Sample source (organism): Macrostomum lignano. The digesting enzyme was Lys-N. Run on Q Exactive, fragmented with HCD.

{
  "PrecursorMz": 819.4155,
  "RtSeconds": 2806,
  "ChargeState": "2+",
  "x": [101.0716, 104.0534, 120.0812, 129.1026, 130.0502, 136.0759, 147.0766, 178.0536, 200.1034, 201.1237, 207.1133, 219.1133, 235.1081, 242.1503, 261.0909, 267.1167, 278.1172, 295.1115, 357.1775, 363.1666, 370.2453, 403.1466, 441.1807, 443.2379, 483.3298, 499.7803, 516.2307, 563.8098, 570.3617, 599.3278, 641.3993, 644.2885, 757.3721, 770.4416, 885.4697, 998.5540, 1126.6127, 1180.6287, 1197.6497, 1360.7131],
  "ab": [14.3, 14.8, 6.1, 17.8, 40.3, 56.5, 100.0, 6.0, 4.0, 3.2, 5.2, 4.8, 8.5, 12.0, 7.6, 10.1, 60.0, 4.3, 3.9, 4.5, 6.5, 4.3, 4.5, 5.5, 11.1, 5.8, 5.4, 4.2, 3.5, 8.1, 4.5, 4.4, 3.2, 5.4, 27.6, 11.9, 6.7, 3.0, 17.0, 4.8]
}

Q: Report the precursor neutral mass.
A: (m/z − 1.00728) × 2 = 1636.816 Da.

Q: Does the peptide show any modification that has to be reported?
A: None.

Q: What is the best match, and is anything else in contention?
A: KLQISAEDLQAYMQ [0.99]

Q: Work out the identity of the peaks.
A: 147.0766 y1, 278.1172 y2, 441.1807 y3, 370.2453 b3, 483.3298 b4, 570.3617 b5, 641.3993 b6, 770.4416 b7, 885.4697 b8, 443.2379 b8(2+), 998.5540 b9, 499.7803 b9(2+), 1126.6127 b10, 563.8098 b10(2+), 1197.6497 b11, 599.3278 b11(2+), 1360.7131 b12, 130.0502 y1-NH3, 261.0909 y2-NH3, 1180.6287 b11-NH3, 200.1034 internal-QA, 201.1237 internal-IS, 207.1133 internal-AY-CO, 235.1081 internal-AY, 242.1503 internal-LQ, 267.1167 internal-YM-CO, 295.1115 internal-YM, 357.1775 internal-DLQ, 363.1666 internal-QAY, 403.1466 internal-SAED, 101.0716 immonium Q, 104.0534 immonium M, 136.0759 immonium Y

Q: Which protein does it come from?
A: EF-hand domain-containing protein (A0A1I8HJC6), residues 16 to 29 (not unique: other genes encoding it, 1).

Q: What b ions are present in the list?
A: b3, b4, b5, b6, b7, b8, b9, b10, b11 and b12.

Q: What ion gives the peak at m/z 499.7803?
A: Ion: b9(2+). m/z: 499.7803. Corresponds to the first 9 residues (KLQISAEDL), charge 2+.